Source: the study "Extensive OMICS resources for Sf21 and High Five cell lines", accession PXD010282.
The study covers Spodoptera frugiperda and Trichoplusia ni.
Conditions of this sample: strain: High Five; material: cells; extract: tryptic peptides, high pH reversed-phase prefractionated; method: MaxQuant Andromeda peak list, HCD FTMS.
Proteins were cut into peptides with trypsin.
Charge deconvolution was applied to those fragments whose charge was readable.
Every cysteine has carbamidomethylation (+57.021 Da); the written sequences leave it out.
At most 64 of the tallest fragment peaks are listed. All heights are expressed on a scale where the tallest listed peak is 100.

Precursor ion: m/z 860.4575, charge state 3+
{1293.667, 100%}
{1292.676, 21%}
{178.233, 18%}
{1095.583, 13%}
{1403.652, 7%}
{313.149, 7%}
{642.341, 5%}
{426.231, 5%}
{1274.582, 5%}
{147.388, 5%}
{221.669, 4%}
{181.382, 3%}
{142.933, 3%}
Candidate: GKVNASAALEVM[Oxidation]VPPTFILEPHN[Deamidated]K (35%)
Measured neutral mass: 2578.351 Da
Fragment annotation: y5++ (313.149); y7++ (426.231); y11+ (1293.667)